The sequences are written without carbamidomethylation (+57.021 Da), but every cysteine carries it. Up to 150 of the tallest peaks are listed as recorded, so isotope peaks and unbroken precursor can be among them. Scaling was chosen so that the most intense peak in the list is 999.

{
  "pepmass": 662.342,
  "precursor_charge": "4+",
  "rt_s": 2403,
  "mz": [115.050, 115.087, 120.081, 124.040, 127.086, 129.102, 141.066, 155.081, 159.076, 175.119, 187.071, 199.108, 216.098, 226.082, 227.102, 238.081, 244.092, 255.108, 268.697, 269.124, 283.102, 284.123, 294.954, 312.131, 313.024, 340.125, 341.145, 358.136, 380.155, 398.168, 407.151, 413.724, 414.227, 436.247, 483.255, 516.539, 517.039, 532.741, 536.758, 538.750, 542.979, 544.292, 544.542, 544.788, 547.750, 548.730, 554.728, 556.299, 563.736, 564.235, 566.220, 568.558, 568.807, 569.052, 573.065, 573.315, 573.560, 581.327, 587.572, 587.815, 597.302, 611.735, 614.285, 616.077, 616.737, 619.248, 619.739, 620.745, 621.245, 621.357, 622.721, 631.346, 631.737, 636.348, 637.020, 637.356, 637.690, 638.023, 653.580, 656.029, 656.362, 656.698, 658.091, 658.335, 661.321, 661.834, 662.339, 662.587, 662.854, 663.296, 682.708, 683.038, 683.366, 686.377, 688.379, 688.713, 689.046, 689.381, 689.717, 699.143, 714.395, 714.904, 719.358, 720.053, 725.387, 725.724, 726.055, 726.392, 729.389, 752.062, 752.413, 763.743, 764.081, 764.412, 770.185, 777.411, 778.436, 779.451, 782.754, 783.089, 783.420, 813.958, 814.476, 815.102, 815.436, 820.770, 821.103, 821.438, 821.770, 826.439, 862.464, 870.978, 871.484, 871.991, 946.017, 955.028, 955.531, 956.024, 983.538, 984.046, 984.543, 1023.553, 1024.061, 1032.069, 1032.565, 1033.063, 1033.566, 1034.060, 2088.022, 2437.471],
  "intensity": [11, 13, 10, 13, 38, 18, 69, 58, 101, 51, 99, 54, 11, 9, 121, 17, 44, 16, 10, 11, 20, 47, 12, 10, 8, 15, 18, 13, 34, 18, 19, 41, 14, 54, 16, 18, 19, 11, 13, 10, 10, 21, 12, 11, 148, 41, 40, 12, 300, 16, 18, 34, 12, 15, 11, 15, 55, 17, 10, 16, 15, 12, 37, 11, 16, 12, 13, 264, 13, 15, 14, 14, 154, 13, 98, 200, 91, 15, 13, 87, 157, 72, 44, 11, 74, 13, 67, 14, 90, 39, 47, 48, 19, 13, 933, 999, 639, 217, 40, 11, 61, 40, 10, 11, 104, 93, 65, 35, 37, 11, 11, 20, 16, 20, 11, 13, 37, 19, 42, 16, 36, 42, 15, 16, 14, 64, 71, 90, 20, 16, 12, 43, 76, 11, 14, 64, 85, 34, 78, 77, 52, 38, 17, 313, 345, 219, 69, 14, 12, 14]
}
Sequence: GEGGGPEPGPANAKWLKEGQNQLRR
Est. probability: 0.99
Modified residues: none
Molecular formula: C113H180N38O36
Theoretical neutral mass: 2645.3422 Da
Share of listed intensity explained: 70%
Source protein: Amyloid beta precursor protein binding family B member 1 (APBB1, O00213)
Residues: 55-79
Residues whose order the peaks leave open: G1-E2, P6-E7, P10-A11, L16-E18, G19-R24
Ion assignments: 115.050 [internal GG], 127.086 [internal GP-CO], 155.081 [internal GP], 159.076 [a2], 175.119 [y1], 187.071 [b2], 199.108 [internal PE-CO], 216.098 [a3], 226.082 [b3-H2O], 227.102 [internal PE], 244.092 [b3], 269.124 [internal GGGP], 283.102 [b4-H2O], 284.123 [internal GPE], 340.125 [b5-H2O], 341.145 [internal GGPE], 358.136 [b5], 436.247 [y7²⁺], 542.979 [y13³⁺], 556.299 [y9-NH3²⁺], 566.220 [b7-H2O], 621.357 [y10²⁺], 637.020 [y16³⁺], 637.356 [y16³⁺+i], 637.690 [y16³⁺+2i], 638.023 [y16³⁺+3i], 656.029 [y17³⁺], 656.362 [y17³⁺+i], 656.698 [y17³⁺+2i], 658.091 [prec-NH3⁴⁺], 662.339 [prec⁴⁺], 662.587 [prec⁴⁺+i], 688.379 [y18³⁺], 688.713 [y18³⁺+i], 689.046 [y18³⁺+2i], 689.381 [y18³⁺+3i], 714.395 [y11²⁺], 763.743 [y20³⁺], 764.081 [y20³⁺+i], 764.412 [y20³⁺+2i], 778.436 [y12²⁺], 782.754 [y21³⁺], 783.089 [y21³⁺+i], 783.420 [y21³⁺+2i], 813.958 [y13²⁺], 820.770 [y23³⁺], 821.103 [y23³⁺+i], 821.438 [y23³⁺+2i], 821.770 [y23³⁺+3i], 862.464 [y14-NH3²⁺], 870.978 [y14²⁺], 871.484 [y7], 946.017 [y16-H2O²⁺], 955.028 [y16²⁺], 955.531 [y16²⁺+i], 983.538 [y17²⁺], 984.046 [y17²⁺+i], 984.543 [y17²⁺+2i], 1023.553 [y18-NH3²⁺], 1024.061 [y18-NH3²⁺+i], 1032.069 [y18²⁺], 1032.565 [y18²⁺+i], 1033.063 [y18²⁺+2i], 1033.566 [y18²⁺+3i]

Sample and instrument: Sample organism: Homo sapiens. Fragment ions were generated by HCD.